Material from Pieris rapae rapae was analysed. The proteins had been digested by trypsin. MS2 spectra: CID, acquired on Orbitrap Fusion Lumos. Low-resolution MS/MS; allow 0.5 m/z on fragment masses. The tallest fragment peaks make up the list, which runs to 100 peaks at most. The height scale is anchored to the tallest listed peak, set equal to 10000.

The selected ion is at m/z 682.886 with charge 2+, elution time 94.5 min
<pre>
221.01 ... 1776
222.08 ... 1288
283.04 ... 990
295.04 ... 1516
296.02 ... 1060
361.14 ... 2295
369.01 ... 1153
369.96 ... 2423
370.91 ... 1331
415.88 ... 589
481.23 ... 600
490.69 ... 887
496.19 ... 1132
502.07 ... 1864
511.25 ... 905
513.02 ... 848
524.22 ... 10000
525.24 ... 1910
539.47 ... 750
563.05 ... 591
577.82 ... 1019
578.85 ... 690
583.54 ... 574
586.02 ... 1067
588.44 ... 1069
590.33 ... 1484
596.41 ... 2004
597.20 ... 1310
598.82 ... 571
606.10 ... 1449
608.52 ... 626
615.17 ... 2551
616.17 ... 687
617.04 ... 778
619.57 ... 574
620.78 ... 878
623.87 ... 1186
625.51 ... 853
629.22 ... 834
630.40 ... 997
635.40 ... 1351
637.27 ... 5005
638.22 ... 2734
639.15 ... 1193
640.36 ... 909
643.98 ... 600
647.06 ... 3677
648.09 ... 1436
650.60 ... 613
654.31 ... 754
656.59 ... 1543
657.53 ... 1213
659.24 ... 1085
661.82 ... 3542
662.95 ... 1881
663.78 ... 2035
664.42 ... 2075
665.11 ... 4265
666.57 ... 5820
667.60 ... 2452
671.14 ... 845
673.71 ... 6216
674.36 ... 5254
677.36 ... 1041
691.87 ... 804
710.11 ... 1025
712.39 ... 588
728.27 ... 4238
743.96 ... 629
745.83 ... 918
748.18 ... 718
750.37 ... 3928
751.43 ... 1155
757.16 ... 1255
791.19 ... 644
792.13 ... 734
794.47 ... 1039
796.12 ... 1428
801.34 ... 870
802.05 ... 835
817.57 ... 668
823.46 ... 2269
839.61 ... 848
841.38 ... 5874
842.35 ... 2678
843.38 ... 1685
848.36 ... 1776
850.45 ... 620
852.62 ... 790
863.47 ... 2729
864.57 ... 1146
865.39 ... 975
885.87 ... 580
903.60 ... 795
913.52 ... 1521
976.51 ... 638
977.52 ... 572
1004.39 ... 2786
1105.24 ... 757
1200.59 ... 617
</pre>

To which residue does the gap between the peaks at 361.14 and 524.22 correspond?
For a gap of 163.08, the match is tyrosine (Y), with residue mass 163.06.

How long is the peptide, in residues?
Its length is 12 residues.

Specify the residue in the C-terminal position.
Lysine, i.e. K.

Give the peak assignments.
y3 +TLK at 361.14; y4 +Y at 524.22; y5 +L at 637.27; y6 +L at 750.37; y7 +L at 863.47; y8 +L at 976.51; y11^2+ +DTD at 654.31; b5 at 502.07; b6 +L at 615.17; b7 +L at 728.27; b8 +L at 841.38; b9 +Y at 1004.39; b11-H2O at 1200.59; prec-H2O^2+ at 673.71; y4 isotope at 525.24; b6 isotope at 616.17; y5 isotope at 638.22; y6 isotope at 751.43; b8 isotope at 842.35; y7 isotope at 864.57

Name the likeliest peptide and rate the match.
GDTDLLLLYTLK
Certainty: very high, 99%
Close rivals: none found

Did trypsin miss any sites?
There are none.